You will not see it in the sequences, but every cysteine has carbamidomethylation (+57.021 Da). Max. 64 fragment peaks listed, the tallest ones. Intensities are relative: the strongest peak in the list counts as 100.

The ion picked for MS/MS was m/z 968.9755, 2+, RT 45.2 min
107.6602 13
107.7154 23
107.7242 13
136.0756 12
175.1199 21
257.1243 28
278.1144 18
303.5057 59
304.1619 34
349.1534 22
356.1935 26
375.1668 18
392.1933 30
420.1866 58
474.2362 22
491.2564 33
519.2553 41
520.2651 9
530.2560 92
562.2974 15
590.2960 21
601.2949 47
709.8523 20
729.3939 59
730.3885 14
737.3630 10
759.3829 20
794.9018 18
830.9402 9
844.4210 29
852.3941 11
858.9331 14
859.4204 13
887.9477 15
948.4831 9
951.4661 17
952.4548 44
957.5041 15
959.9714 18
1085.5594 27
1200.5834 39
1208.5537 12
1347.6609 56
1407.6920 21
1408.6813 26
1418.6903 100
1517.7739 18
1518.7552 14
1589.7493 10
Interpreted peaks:
m/z 175.1199: y1 +R
m/z 304.1619: y2 +E
m/z 530.2560: y4 +PE
m/z 601.2949: y5 +A
m/z 729.3939: y6 +K
m/z 844.4210: y7 +D
m/z 957.5041: y8 +I
m/z 1085.5594: y9 +Q
m/z 1200.5834: y10 +D
m/z 1347.6609: y11 +F
m/z 1418.6903: y12 +A
m/z 709.8523: y12++
m/z 1517.7739: y13 +V
m/z 759.3829: y13++
m/z 794.9018: y14++ +A
m/z 858.9331: y16++ +GA
m/z 278.1144: b3 +YGG
m/z 349.1534: b4 +A
m/z 420.1866: b5 +A
m/z 519.2553: b6 +V
m/z 590.2960: b7 +A
m/z 737.3630: b8 +F
m/z 852.3941: b9 +D
m/z 1208.5537: b12 +QID
m/z 1407.6920: b14 +KA
m/z 392.1933: a5
m/z 562.2974: a7
m/z 959.9714: parent-H2O++
m/z 257.1243: int(GGAA)
m/z 136.0756: immonium Y
ID: YGGAAVAFDQIDKAPEER - high, 99%
Calculated mass: 1935.9327 Da
Matched intensity: 71%
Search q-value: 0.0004
From protein: Elongation factor Tu (tuf, A0ABT6T976)

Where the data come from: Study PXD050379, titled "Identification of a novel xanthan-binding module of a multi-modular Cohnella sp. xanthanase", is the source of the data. organism=Cohnella sp. Sample conditions: strain: 56 VKM B-36720; genome: JAZDQE000000000; material: culture supernatant (secretome); extract: in-gel tryptic digest. Proteolysis was carried out with trypsin. The spectra come from Q Exactive HF, and fragmentation was by HCD.